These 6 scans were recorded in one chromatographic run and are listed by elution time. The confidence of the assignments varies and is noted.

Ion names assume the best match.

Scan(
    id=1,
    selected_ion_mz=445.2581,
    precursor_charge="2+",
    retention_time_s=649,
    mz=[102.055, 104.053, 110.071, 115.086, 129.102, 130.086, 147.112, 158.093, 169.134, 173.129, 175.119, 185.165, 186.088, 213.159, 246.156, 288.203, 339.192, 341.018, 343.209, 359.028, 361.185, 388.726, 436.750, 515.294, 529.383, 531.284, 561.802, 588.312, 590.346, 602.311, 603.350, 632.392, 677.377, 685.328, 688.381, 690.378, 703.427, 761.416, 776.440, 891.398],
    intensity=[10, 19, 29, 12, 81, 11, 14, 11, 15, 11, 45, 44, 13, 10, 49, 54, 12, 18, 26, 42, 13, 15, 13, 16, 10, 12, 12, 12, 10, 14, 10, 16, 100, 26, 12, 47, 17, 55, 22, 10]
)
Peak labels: 175.119 y1 +R, 288.203 y2 +L, 603.350 y5 +SLD, 690.378 y6 +S, 761.416 y7 +A, 602.311 b6, 158.093 y1-NH3, 436.750 precursor-NH3++
Potential peptides:
1) KASSLDLR (0.95)
Modifications: none
Explained intensity: 26%
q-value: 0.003
Source protein: uroporphyrinogen-III C-methyltransferase (Amuc_0896, B2UQJ4)
Residues: 153-160
Stretches of unproven order: S4-D6

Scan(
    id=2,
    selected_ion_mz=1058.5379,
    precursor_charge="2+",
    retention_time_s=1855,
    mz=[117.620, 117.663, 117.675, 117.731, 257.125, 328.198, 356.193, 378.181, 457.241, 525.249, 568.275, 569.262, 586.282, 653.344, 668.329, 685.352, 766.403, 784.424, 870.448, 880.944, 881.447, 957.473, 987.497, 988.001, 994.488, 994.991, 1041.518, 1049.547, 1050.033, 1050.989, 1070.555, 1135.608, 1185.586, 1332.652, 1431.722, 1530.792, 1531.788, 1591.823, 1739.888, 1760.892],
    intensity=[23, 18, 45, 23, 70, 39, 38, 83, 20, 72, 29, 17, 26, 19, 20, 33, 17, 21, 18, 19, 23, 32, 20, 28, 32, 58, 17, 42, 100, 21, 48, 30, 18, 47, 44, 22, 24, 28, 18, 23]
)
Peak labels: none made
Potential peptides: unknown

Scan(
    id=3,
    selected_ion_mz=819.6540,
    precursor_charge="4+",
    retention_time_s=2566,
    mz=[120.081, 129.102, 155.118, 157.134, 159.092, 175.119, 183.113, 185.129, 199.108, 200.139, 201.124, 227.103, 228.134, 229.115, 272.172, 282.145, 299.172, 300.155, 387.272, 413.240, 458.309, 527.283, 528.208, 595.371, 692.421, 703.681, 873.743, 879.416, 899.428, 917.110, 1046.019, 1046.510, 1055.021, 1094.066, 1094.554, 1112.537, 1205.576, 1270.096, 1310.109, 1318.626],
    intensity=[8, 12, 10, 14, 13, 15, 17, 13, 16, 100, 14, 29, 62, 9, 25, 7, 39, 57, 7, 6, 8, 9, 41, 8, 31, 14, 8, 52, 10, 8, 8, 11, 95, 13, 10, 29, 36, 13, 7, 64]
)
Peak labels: none made
Potential peptides: unassigned

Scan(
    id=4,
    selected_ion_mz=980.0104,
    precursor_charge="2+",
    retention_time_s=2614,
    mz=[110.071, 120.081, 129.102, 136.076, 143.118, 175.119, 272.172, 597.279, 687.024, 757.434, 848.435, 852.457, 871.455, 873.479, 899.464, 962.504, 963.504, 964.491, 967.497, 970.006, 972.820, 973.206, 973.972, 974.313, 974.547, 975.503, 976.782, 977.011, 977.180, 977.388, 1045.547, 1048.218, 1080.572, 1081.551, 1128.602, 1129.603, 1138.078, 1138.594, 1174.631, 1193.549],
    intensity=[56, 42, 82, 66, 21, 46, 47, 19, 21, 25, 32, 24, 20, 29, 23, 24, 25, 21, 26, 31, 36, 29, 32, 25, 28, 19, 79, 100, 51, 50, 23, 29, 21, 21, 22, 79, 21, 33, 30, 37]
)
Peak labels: none made
Potential peptides: none found

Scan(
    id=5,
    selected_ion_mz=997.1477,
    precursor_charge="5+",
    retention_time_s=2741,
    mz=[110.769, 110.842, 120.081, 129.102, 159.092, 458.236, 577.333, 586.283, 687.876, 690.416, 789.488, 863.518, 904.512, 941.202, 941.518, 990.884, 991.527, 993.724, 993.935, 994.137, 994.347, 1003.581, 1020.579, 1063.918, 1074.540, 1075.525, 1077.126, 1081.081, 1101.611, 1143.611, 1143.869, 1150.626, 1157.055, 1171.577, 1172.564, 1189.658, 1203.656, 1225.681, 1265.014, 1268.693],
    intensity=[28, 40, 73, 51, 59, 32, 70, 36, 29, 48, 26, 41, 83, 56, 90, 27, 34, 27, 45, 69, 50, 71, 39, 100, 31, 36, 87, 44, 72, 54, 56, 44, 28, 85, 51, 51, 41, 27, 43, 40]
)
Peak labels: none made
Potential peptides: not identified

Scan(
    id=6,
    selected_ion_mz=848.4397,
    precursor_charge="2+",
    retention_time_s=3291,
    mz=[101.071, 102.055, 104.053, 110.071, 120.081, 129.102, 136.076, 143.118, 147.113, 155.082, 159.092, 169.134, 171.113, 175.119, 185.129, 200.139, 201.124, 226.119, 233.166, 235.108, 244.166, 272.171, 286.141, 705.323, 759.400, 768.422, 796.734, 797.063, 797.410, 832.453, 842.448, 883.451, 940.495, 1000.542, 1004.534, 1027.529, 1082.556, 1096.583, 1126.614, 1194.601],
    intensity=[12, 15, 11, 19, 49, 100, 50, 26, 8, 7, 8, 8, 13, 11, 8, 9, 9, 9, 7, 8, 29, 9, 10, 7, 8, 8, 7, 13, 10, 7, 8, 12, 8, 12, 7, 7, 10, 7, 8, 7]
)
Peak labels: none made
Potential peptides: none found

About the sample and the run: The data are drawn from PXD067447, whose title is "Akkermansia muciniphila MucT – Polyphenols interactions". organism=Akkermansia muciniphila ATCC BAA-835. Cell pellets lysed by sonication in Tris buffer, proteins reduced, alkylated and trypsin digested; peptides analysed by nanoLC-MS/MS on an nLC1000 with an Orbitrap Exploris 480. Sample details: strain: MucT (ATCC BAA-835); material: cells; medium: basal medium; treatment: vehicle control; time: 12 h. The peptides come from proteins digested with trypsin. These are HCD spectra acquired on Orbitrap Exploris 480.